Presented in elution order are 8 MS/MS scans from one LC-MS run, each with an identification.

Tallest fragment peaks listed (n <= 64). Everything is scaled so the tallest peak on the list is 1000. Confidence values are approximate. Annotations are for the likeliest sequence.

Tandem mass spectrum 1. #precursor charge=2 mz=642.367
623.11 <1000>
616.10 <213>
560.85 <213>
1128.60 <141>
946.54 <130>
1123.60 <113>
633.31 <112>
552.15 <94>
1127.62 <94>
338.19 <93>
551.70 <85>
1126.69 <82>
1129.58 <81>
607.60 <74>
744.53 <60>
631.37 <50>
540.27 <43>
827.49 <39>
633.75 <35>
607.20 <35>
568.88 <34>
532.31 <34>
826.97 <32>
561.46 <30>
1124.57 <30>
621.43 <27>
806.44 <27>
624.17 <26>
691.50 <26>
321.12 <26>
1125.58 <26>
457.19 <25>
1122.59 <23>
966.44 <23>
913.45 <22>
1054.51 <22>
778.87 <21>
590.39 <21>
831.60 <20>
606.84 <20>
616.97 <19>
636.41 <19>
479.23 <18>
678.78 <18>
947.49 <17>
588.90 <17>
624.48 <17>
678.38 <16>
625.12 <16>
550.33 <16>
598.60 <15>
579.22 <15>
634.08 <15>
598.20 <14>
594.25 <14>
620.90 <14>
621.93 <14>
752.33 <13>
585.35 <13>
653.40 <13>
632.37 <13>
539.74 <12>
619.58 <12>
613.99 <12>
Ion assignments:
y(2) +RY	338.19
y(4) +SD	540.27
b(3) +(+304.21)-GAV	532.31
b(4) +V	631.37
b(5) +I	744.53
b(6) +S	831.60
b(7) +D	946.54
b(8)++ +R	552.15
y(2)-NH3	321.12
precursor-H2O++	633.31
b(4) M+1	632.37
b(7) M+1	947.49
Suggested sequence: (+304.21)-GAVVISDRY, 0.85
Share of listed intensity explained: 19%
Backbone bonds with an ion: 6 of 8
Protein: Thymidylate kinase (tmk, A0A291QD58)
Location: 595-603
Species: Streptomyces formicae
Peptide ends: one end was not made by the enzyme
Order not shown by the fragments: G1-V3

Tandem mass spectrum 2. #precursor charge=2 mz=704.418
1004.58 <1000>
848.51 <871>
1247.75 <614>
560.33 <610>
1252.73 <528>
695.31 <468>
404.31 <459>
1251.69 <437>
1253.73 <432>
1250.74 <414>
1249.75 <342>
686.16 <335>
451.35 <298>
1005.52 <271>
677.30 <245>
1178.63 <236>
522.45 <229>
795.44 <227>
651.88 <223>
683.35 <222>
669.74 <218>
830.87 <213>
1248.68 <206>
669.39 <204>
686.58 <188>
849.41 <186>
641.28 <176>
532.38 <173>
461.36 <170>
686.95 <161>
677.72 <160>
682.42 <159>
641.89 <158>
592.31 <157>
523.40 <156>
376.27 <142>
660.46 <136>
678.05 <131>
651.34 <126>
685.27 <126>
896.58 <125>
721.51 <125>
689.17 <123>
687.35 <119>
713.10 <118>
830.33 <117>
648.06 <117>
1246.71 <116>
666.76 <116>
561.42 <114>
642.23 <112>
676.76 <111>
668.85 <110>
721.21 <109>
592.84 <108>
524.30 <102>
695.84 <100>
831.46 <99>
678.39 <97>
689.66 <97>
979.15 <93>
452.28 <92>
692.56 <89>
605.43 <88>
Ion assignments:
y(4)	524.30
y(7) +PVQ	848.51
y(9) +GV	1004.58
b(1) +(+304.21)-V	404.31
b(2) +G	461.36
b(3) +V	560.33
a(1)	376.27
a(3)	532.38
precursor-H2O++	695.31
b(3) M+1	561.42
y(7) M+1	849.41
y(9) M+1	1005.52
Suggested sequence: (+304.21)-VGVPVQTFTR, 0.99
Share of listed intensity explained: 32%
Backbone bonds with an ion: 4 of 9
Protein: FAD-binding domain-containing protein (KY5_0682c, A0A291Q1T5)
Location: 114-123
Species: Streptomyces formicae
Peptide ends: one end was not made by the enzyme
Order not shown by the fragments: P4-Q6, T7-R10

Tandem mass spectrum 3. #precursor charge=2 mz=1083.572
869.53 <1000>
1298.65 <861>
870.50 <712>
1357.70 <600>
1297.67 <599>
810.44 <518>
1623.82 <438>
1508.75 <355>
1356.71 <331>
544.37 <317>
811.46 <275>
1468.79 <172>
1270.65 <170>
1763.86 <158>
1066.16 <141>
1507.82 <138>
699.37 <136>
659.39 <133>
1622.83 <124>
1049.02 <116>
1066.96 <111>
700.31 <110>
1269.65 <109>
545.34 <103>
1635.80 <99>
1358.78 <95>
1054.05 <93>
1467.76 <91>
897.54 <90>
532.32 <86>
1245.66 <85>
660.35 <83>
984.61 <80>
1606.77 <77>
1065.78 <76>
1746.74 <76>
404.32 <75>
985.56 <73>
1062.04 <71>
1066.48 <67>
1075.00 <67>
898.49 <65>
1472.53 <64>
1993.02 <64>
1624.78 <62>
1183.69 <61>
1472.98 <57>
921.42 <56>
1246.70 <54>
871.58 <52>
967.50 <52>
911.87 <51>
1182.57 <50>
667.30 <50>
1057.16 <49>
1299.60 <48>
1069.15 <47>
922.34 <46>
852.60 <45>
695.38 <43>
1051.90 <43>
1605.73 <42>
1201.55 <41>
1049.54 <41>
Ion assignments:
y(7)	699.37
y(9) +GL	869.53
y(10) +D	984.61
y(13) +PTS	1269.65
y(14) +S	1356.71
b(1) +(+304.21)-V	404.32
b(2) +Q	532.32
b(3) +Y	695.38
b(4) +D	810.44
b(5) +S	897.54
b(8) +PTS	1182.57
b(9) +D	1297.67
b(11) +GL	1467.76
y(9)-NH3	852.60
y(10)-NH3	967.50
b(14)-H2O	1746.74
a(3)	667.30
a(13)	1635.80
b(4) M+1	811.46
y(9) M+1	870.50
b(5) M+1	898.49
Suggested sequence: (+304.21)-VQYDSPTSDGLPVTGIGR, 0.90
Share of listed intensity explained: 45%
Backbone bonds with an ion: 8 of 17
Protein: Neutral metalloproteinase (KY5_5586c, A0A291QGJ2)
Location: 480-497
Species: Streptomyces formicae
Peptide ends: one end was not made by the enzyme
Order not shown by the fragments: P6-S8, G10-L11, P12-R18

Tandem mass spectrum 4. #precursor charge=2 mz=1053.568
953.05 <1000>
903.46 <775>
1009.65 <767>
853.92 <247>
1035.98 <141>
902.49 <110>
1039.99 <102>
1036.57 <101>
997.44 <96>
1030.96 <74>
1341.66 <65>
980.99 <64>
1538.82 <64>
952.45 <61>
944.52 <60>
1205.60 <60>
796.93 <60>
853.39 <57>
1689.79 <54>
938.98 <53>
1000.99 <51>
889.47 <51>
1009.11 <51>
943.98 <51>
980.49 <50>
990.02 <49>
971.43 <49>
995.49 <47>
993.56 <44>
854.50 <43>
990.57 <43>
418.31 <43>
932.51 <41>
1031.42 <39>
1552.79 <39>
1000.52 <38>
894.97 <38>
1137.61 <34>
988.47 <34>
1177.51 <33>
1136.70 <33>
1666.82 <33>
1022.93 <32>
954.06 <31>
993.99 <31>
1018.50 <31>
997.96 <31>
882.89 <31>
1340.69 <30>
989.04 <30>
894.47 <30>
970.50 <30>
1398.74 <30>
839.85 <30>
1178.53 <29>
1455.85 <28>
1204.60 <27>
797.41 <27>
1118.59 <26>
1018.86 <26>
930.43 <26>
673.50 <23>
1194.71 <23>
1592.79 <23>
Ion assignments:
y(10)	970.50
y(12) +SF	1204.60
b(1) +(+304.21)-I	418.31
b(4) +AAL	673.50
b(6) +ND	902.49
b(8) +SF	1136.70
b(10) +GF	1340.69
b(14)++	853.92
b(15)++ +V	903.46
b(7)-H2O	971.43
b(8)-H2O	1118.59
Suggested sequence: (+304.21)-IAALNDSFGFGGHNVVLA, 0.99
Share of listed intensity explained: 25%
Backbone bonds with an ion: 7 of 17
Protein: 3-oxoacyl-[acyl-carrier-protein] synthase 2 (KY5_2468, A0A291Q7I7)
Location: 399-416
Species: Streptomyces formicae
Peptide ends: one end was not made by the enzyme
Order not shown by the fragments: A2-L4, N5-D6, S7-F8, G9-F10, G11-N14, V16-A18

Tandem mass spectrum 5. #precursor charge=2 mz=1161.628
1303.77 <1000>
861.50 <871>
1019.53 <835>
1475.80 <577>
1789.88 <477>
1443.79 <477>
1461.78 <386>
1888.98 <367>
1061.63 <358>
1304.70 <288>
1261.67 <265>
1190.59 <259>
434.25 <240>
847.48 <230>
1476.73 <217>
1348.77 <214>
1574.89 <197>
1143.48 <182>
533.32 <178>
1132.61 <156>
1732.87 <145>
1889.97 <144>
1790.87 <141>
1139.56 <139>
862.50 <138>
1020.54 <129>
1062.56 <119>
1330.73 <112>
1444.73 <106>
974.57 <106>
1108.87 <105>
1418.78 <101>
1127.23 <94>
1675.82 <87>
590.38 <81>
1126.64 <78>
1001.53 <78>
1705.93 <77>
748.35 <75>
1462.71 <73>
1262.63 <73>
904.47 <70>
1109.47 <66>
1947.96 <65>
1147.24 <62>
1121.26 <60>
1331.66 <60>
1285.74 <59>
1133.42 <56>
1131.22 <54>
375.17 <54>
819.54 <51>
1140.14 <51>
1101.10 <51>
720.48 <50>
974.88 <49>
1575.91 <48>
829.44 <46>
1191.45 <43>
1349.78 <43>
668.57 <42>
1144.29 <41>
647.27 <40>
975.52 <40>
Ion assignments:
y(3) +TVR	375.17
y(7)	861.50
y(8) +L	974.57
y(9) +S	1061.63
y(10) +E	1190.59
y(11) +I	1303.77
y(12) +D	1418.78
y(13) +G	1475.80
y(14) +V	1574.89
y(15) +T	1675.82
y(16) +G	1732.87
y(17) +G	1789.88
y(18) +V	1888.98
b(1) +(+304.21)-E	434.25
b(2) +V	533.32
b(3) +G	590.38
b(4) +G	647.27
b(5) +T	748.35
b(6) +V	847.48
b(7) +G	904.47
b(8) +D	1019.53
b(9) +I	1132.61
b(10) +E	1261.67
b(11) +S	1348.77
b(12) +L	1461.78
b(14) +PF	1705.93
b(16) +LE	1947.96
y(11)-H2O	1285.74
b(6)-H2O	829.44
b(8)-H2O	1001.53
b(11)-H2O	1330.73
b(12)-H2O	1443.79
a(5)	720.48
a(6)	819.54
y(7) M+1	862.50
b(8) M+1	1020.54
y(9) M+1	1062.56
b(9) M+1	1133.42
y(10) M+1	1191.45
b(10) M+1	1262.63
y(11) M+1	1304.70
b(11) M+1	1349.78
b(12)-H2O M+1	1444.73
b(12) M+1	1462.71
y(13) M+1	1476.73
y(14) M+1	1575.91
y(17) M+1	1790.87
y(18) M+1	1889.97
Suggested sequence: (+304.21)-EVGGTVGDIESLPFLETVR, 0.99
Share of listed intensity explained: 89%
Backbone bonds with an ion: 14 of 18
Protein: CTP synthase (pyrG, A0A291Q5H8)
Location: 152-170
Species: Streptomyces formicae
Peptide ends: one end was not made by the enzyme
Order not shown by the fragments: P13-F14, L15-E16, T17-R19

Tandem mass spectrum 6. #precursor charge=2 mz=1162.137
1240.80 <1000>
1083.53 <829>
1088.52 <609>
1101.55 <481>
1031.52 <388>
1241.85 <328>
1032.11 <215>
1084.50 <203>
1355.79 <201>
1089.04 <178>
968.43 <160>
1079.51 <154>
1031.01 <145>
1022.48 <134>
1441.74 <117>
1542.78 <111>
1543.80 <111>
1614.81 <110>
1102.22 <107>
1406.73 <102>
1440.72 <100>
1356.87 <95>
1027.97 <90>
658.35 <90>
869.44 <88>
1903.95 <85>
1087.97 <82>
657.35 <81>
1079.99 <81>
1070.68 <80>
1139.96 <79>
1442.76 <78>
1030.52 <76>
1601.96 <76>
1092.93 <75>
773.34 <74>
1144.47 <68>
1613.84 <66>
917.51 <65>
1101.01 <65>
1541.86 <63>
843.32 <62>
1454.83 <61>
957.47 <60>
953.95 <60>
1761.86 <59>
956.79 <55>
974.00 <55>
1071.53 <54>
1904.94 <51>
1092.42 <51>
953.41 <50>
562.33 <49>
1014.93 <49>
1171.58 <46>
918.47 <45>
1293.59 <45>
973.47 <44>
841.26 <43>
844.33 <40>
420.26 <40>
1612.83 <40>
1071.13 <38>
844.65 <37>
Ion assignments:
y(10)	1030.52
y(12) +PL	1240.80
y(13) +D	1355.79
y(14) +V	1454.83
y(15) +F	1601.96
y(16) +C(+57.02)	1761.86
y(18) +AA	1903.95
b(1) +(+304.21)-D	420.26
b(3) +AA	562.33
b(5) +C(+57.02)F	869.44
b(6) +V	968.43
b(7) +D	1083.53
b(9) +PL	1293.59
b(10) +L	1406.73
b(7) M+1	1084.50
y(12) M+1	1241.85
y(13) M+1	1356.87
y(18) M+1	1904.94
Suggested sequence: (+304.21)-DAAC(+57.02)FVDPLLSTGVTLALR, 0.90
Share of listed intensity explained: 42%
Backbone bonds with an ion: 8 of 18
Protein: FAD-binding protein (KY5_6674, A0A291QJE3)
Location: 295-313
Species: Streptomyces formicae
Peptide ends: one end was not made by the enzyme
Order not shown by the fragments: P8-L9, S11-R19

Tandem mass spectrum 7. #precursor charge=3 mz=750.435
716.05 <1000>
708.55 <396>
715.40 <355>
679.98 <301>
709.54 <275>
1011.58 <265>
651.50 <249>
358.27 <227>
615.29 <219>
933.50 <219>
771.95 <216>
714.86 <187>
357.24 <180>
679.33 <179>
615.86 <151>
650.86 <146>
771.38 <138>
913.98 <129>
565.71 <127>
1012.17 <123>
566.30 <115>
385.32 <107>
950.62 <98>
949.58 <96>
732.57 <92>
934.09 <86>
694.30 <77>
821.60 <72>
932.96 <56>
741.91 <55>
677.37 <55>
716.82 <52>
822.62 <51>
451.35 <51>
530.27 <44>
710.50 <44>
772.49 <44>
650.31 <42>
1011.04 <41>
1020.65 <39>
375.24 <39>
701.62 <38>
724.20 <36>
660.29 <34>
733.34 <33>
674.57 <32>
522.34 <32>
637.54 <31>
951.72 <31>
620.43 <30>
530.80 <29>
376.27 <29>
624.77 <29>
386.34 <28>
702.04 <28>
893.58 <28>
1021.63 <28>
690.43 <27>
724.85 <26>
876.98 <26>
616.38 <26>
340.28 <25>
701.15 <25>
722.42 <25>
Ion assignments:
y(3) +RPL	385.32
y(6) +PLI	708.55
y(7) +I	821.60
y(9) +GA	949.58
y(10) +A	1020.65
b(9)++	650.86
b(10)++ +G	679.33
b(11)++ +A	714.86
b(12)++ +I	771.38
b(15)++ +PLI	933.50
y(3) M+1	386.34
y(10) M+1	1021.63
Suggested sequence: (+304.21)-DLYYEAAVAGAIPLIRPL, 0.90
Share of listed intensity explained: 23%
Backbone bonds with an ion: 6 of 17
Protein: Homoserine dehydrogenase (KY5_5472, A0A291QFA9)
Location: 126-143
Species: Streptomyces formicae
Peptide ends: one end was not made by the enzyme
Order not shown by the fragments: D1-V8, P13-I15, R16-L18

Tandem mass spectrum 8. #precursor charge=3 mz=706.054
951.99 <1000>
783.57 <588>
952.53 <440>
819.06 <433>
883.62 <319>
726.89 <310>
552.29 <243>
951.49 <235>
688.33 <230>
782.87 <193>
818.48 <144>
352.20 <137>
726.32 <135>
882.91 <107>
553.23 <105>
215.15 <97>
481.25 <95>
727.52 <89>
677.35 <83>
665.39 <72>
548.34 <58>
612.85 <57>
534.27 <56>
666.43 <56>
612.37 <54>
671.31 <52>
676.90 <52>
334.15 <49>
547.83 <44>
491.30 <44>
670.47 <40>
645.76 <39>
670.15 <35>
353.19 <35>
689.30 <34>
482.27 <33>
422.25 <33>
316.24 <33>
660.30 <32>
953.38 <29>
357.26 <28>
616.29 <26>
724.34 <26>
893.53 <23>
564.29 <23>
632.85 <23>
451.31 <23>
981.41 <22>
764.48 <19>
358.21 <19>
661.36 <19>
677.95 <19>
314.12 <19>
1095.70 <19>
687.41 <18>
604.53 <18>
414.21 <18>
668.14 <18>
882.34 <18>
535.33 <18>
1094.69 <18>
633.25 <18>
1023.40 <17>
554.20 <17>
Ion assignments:
y(2) +PV	215.15
y(3) +H	352.20
y(4) +E	481.25
y(5) +A	552.29
y(6) +I	665.39
y(7) +V	764.48
y(8) +E	893.53
b(7)	1094.69
b(8)++ +E	612.37
b(9)++ +E	677.35
b(10)++ +V	726.89
b(11)++ +I	782.87
b(12)++ +A	818.48
b(13)++ +E	882.91
b(14)++ +H	951.99
y(3)-H2O	334.15
y(5)-H2O	534.27
y(3) M+1	353.19
y(4) M+1	482.27
y(5)-H2O M+1	535.33
y(5) M+1	553.23
Suggested sequence: (+304.21)-TVVYDVLEEVIAEHPV, 0.90
Share of listed intensity explained: 45%
Backbone bonds with an ion: 8 of 15
Protein: DNA-directed RNA polymerase subunit beta' (rpoC, A0ABY3WDV2)
Location: 481-496
Species: Streptomyces formicae
Peptide ends: one end was not made by the enzyme
Order not shown by the fragments: T1-L7, P15-V16

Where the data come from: Organism(s): Streptomyces formicae. The proteins underwent trypsin digestion. Instrument: Orbitrap Eclipse; fragmentation: CID. Expect fragment mass errors of up to 0.5 m/z.